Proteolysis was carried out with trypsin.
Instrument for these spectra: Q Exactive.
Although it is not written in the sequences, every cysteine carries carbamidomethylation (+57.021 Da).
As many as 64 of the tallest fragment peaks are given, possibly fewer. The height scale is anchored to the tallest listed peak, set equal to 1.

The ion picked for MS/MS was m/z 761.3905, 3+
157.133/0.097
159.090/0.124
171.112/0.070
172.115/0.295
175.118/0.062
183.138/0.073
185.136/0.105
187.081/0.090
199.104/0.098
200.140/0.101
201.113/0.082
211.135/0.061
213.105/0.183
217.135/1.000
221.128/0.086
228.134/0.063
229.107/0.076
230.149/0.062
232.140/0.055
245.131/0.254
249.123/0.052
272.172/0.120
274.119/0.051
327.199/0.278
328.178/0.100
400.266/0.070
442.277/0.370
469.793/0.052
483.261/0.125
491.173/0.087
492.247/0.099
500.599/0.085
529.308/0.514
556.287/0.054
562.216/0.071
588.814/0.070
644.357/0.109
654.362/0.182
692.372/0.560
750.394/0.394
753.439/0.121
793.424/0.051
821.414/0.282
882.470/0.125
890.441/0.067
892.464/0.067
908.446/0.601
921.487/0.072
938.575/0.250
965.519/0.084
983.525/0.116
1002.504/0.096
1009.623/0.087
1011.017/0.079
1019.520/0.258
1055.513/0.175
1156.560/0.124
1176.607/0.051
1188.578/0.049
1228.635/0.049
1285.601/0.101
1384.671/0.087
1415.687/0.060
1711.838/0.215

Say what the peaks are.
175.118 (y1); 232.140 (y2); 442.277 (y4); 529.308 (y5); 692.372 (y6); 821.414 (y7); 908.446 (y8); 1055.513 (y9); 1156.560 (y10); 1285.601 (y11); 1384.671 (y12); 1711.838 (y15); 1019.520 (y18++); 245.131 (b2); 890.441 (y8-H2O); 217.135 (a2); 171.112 (internal-LG); 221.128 (internal-TF-CO); 230.149 (internal-TK); 249.123 (internal-TF); 327.199 (internal-PTK); 654.362 (internal-PTKPMV)

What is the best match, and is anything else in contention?
- MIPTKPMVVETFSEYSPLGR 99%

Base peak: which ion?
For m/z 217.135, the assignment is a2: the first 2 residues (MI), charge 1+, minus CO.

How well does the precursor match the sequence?
Using the theoretical m/z of 761.3902, one obtains an error of +0.4 ppm.

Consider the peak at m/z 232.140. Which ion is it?
m/z 232.140: y2, the last 2 residues (GR), charge 1+.